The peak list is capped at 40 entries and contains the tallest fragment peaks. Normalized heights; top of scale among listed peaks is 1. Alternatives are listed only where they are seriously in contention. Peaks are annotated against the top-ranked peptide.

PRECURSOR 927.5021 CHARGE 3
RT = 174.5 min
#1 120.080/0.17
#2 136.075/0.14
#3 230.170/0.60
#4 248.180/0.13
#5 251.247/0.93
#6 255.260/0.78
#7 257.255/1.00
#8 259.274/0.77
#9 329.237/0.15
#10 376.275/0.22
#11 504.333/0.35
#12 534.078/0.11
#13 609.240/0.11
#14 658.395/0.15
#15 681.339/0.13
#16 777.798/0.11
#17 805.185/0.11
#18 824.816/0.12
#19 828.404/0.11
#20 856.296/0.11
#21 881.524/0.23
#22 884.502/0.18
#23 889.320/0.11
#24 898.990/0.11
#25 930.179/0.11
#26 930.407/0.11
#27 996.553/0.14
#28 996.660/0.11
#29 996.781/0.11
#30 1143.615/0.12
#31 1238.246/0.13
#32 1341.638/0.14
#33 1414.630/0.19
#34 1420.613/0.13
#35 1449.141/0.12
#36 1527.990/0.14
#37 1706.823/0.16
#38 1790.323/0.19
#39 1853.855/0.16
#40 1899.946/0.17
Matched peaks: 230.17 -> cleaved tag; 504.33 -> y2; 881.52 -> y5; 376.28 -> y1; 884.50 -> b6-NH3; 120.08 -> Imm-F; 1899.95 -> b14; 658.40 -> b4; 329.24 -> b1; 136.08 -> Imm-Y; 996.55 -> y6; 1143.62 -> y7
What it could be:
* [+229.1629]-VETVSRPYSFIEFDTYIQK[+229.1629]	0.90
Mods: a TMT 6/10/11-plex tag on the N-terminus and a TMT 6/10/11-plex tag on K19 | Mass error: +0.2 ppm | Bonds covered: 7 of 18 | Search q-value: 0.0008 | Measured neutral mass: 2779.484 Da

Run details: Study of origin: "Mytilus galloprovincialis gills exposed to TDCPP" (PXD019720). This sample is of Mytilus galloprovincialis origin. The sample was digested using trypsin. The instrument used was LTQ Orbitrap Elite.